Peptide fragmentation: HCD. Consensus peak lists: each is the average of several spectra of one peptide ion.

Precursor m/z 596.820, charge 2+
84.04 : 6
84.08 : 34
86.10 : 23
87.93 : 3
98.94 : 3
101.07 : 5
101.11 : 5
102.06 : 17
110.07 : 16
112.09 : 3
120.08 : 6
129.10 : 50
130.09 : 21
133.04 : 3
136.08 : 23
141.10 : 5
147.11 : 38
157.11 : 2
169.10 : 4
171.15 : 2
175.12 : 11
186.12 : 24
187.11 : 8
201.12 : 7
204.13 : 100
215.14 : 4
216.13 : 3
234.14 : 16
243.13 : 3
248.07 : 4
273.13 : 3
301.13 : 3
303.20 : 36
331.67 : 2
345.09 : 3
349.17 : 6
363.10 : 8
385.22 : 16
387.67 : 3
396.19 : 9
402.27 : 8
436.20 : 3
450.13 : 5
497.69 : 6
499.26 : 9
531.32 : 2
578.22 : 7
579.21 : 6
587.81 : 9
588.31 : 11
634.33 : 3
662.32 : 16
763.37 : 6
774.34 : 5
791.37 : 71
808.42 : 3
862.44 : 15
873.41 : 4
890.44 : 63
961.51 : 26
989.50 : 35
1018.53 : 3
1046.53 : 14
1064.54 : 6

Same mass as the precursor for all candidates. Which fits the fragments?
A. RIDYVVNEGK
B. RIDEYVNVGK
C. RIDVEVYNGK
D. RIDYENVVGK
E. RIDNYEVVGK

Answer: E
How many b and y ions match? 6 for A, 8 for B, 6 for C, 11 for D and 15 for E.

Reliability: 0.99
Peak assignments:
imm(E-H2O)	84.04
imm(K-NH3)	84.08
imm(L/I)	86.10
imm(K)	101.11
imm(E)	102.06
imm(R-NH3)	112.09
y1-H2O	129.10
y1-NH3	130.09
imm(Y)	136.08
y1	147.11
y2-H2O	186.12
y2-NH3	187.11
y2	204.13
y3	303.20
b5++	331.67
b3	385.22
b6-NH3++	387.67
b6++	396.19
y4	402.27
b4	499.26
y5	531.32
p-H2O++	587.81
p-NH3++	588.31
a5	634.33
b5	662.32
a6	763.37
b6-NH3	774.34
b6	791.37
y7	808.42
a7	862.44
b7-NH3	873.41
b7	890.44
a8	961.51
b8	989.50
y9-H2O	1018.53
b9	1046.53